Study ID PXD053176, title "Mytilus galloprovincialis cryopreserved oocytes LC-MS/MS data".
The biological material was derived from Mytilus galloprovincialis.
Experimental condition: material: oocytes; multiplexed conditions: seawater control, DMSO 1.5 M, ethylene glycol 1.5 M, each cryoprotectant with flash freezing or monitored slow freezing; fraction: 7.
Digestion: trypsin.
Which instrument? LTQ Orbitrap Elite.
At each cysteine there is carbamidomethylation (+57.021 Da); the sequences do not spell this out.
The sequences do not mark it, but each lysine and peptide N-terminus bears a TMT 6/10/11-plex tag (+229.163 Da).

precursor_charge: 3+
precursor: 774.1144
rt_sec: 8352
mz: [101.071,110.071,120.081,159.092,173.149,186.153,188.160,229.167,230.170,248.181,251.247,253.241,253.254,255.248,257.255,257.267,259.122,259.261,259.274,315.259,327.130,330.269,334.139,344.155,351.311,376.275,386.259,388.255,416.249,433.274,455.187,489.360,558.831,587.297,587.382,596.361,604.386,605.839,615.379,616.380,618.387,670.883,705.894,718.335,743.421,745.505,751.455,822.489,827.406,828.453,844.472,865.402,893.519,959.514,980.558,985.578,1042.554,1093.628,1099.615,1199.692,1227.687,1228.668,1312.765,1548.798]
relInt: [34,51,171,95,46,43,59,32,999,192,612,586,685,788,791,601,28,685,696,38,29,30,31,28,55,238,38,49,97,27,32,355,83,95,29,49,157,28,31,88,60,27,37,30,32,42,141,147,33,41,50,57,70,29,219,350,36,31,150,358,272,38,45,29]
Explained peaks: 376.275: y1 +K | 489.360: y2 +L | 604.386: y3 +D | 751.455: y4 +F | 822.489: y5 +A | 893.519: y6 +A | 980.558: y7 +S | 1093.628: y8 +I | 416.249: b1 +W | 985.578: b4 +KPD | 1099.615: b5 +N | 1227.687: b6 +Q | 670.883: b7++ +I | 605.839: b6-NH3++ | 705.894: b8-NH3++ | 388.255: a1 | 745.505: a2 | 1199.692: a6 | 327.130: internal PDN | 334.139: internal AFD | 455.187: internal PDNQ | 101.071: imm. Q | 120.081: imm. F | 159.092: imm. W | 230.170: intact tag
Best hit: WKPDNQISAAFDLK, high
Mass error: +0.8 ppm
Matched intensity: 37%
Source protein: Vitellinogen open beta-sheet domain-containing protein (MGAL_10B011716, A0A8B6HL13)
Taxon: Mytilus galloprovincialis
Peptide ends: one end was not made by the enzyme